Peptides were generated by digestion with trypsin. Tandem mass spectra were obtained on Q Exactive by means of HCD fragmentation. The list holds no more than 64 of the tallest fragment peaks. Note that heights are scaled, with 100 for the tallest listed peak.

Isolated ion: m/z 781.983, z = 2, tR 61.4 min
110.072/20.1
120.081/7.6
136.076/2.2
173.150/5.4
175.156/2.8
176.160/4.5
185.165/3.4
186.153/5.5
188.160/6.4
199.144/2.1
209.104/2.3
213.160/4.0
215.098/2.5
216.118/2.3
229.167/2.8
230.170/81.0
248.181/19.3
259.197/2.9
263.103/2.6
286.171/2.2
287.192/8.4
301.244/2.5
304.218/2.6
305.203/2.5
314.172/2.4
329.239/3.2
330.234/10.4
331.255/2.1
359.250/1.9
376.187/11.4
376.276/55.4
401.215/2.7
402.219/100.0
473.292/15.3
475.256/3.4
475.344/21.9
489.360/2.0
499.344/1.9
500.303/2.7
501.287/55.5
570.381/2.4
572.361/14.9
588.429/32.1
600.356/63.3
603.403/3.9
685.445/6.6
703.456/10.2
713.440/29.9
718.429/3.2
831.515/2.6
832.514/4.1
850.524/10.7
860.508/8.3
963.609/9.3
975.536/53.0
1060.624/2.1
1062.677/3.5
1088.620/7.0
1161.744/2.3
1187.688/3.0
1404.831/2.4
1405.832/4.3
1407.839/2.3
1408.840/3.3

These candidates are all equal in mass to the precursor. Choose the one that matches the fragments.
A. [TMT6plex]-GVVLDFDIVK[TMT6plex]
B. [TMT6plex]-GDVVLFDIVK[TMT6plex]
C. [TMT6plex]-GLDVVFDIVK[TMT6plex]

(B)
Tally of matched b and y ions: 11 for A, 17 for B and 11 for C.

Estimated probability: 99%
Assigned peaks:
376.276 y1
475.344 y2
588.429 y3
703.456 y4
850.524 y5
963.609 y6
1062.677 y7
1161.744 y8
287.192 b1
402.219 b2
501.287 b3
600.356 b4
713.440 b5
860.508 b6
975.536 b7
1088.620 b8
1187.688 b9
359.250 y1-NH3
685.445 y4-H2O
832.514 y5-H2O
259.197 a1
473.292 a3
572.361 a4
1060.624 a8
185.165 int(VL-CO)
199.144 int(VV)
213.160 int(VL)
263.103 int(FD)
314.172 int(DVV)
376.187 int(LFD)
475.256 int(VLFD)
120.081 immonium F
230.170 cleaved tag